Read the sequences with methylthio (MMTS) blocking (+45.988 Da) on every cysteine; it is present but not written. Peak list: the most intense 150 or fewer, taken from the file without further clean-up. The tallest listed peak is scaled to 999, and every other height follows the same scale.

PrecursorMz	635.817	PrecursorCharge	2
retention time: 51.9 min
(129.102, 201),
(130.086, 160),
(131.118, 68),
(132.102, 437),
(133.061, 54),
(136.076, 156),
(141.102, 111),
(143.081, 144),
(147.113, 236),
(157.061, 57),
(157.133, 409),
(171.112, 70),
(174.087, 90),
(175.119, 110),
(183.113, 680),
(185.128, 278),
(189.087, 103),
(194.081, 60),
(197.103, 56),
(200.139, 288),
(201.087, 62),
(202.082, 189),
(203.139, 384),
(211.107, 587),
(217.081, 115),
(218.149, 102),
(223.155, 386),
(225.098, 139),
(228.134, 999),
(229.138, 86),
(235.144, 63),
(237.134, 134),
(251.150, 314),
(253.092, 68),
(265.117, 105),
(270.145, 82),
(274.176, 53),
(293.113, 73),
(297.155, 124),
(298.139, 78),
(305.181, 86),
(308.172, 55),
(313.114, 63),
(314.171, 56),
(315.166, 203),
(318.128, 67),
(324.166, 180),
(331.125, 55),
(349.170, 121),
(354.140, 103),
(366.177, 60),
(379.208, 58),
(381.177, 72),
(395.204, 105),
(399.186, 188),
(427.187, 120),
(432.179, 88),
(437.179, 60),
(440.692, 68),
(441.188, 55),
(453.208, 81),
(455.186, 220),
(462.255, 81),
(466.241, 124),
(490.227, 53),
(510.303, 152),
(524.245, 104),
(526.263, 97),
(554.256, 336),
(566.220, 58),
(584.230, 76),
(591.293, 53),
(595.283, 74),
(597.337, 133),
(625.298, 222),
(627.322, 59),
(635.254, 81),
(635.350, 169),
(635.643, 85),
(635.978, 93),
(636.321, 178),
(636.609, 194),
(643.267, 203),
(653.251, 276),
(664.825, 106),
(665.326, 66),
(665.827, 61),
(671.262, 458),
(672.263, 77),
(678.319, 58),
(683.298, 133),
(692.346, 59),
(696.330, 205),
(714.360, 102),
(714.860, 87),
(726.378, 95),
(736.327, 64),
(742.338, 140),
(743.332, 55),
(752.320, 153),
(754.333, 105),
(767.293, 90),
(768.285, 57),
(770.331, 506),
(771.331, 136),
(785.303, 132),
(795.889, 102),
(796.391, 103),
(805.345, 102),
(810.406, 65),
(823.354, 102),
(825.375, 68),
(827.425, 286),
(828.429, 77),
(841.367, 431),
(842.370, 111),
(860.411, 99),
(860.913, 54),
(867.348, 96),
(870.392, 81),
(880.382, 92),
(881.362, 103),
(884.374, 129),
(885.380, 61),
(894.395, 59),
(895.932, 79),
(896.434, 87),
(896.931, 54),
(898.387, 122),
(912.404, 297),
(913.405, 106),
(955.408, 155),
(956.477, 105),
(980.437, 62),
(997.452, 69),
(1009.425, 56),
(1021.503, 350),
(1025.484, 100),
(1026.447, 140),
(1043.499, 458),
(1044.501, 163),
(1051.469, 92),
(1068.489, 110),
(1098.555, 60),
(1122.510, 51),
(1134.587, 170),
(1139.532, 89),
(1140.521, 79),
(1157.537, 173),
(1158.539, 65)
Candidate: LNSETESHVAAL [0.99]
Mods: none; Molecular formula: C53H87N15O21; Matched intensity: 35%; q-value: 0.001; Neutral mass: 1269.619 Da; Order not fixed by the main ion series: none
Peak labels: y1 +L = 132.10, y2 +A = 203.14, y3 +A = 274.18, y5 +HV = 510.30, y6 +S = 597.34, y7 +E = 726.38, y8 +T = 827.43, y10 +SE = 1043.50, y11 +N = 1157.54, b2 +LN = 228.13, b3 +S = 315.17, b8 = 898.39, b9 +V = 997.45, b10 +A = 1068.49, b11 +A = 1139.53, y2-H2O = 185.13, y10-H2O = 1025.48, y11-NH3 = 1140.52, b2-NH3 = 211.11, b3-H2O = 297.16, b3-NH3 = 298.14, b4-NH3 = 427.19, b8-H2O = 880.38, b8-NH3 = 881.36, b8-H2O(2+) = 440.69, b9-NH3 = 980.44, b9-H2O(2+) = 490.23, b10-NH3 = 1051.47, b11-NH3 = 1122.51, a2 = 200.14, a8 = 870.39, int(HVA) = 308.17, int(NSE-H2O) = 313.11, int(SET) = 318.13, int(SHV) = 324.17, int(NSE) = 331.13, int(ESH) = 354.14, int(HVAA) = 379.21, int(SHVA) = 395.20, int(ESHV) = 453.21, int(TESH) = 455.19, b2 iso1 = 229.14, y8 iso1 = 828.43, y10 iso1 = 1044.50, y11 iso1 = 1158.54

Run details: The sample comes from Marchantia polymorpha. Peptides were generated by digestion with trypsin. The mass spectrometer used was Orbitrap Exploris 480, with HCD as the fragmentation method.